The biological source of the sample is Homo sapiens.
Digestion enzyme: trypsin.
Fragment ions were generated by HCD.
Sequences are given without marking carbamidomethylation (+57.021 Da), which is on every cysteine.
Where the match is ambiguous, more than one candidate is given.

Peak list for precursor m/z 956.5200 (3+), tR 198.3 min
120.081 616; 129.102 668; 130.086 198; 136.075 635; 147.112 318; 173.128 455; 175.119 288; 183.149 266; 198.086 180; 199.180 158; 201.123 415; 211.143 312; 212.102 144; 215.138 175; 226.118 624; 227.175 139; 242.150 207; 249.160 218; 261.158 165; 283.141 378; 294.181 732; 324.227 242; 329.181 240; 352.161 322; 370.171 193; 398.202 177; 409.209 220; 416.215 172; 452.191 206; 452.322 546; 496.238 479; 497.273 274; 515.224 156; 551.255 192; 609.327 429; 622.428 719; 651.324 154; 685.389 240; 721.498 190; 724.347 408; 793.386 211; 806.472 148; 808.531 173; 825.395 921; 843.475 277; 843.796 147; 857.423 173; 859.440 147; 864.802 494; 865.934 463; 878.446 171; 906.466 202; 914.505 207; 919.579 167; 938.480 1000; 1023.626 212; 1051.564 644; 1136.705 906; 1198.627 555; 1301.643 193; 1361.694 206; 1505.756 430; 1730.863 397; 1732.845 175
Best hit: SLQSVGLKPIIPQGSYFLITDISDFK picked at isotope +1
Certainty: fairly high
Lower-ranked matches: none close
Formula: C134H212N30O39; Monoisotopic mass: 2865.5528 Da; Bonds covered: 18 of 25; Species: Homo sapiens; Stretches of unproven order: S1-L2, V5-L7, K8-I10, P12-Q13, G14-S15
Identified fragments:
| m/z | ion |
|---|---|
| 938.480 | y8 |
| 825.395 | y7 |
| 1136.705 | b11 |
| 294.181 | y2 |
| 129.102 | y1-18 |
| 1051.564 | y9 |
| 136.075 | imm Y |
| 226.118 | internal PQ |
| 120.081 | imm F |
| 1198.627 | y10 |
| 452.322 | internal LKPI |
| 496.238 | y4 |
| 865.934 | y15(2+) |
| 173.128 | a2 |
| 1505.756 | y13 |
| 609.327 | y5 |
| 201.123 | b2 |
| 724.347 | y6 |
| 1730.863 | y15 |
| 283.141 | internal PQG |
| 147.112 | y1 |
| 211.143 | internal PI |
| 497.273 | b5-18 |
| 183.149 | internal PI-28 |
| 324.227 | internal PII |
| 329.181 | b3 |
| 685.389 | b7 |
| 409.209 | y3 |
| 1023.626 | b10 |
| 242.150 | internal LQ |
| 1361.694 | y11 |
| 130.086 | y1-17 |
| 370.171 | internal PQGS |
| 398.202 | b4-18 |
| 215.138 | internal IT |
| 857.423 | y15-17(2+) |
| 416.215 | b4 |
| 261.158 | internal FL |
| 199.180 | internal II-28 |
| 227.175 | internal II |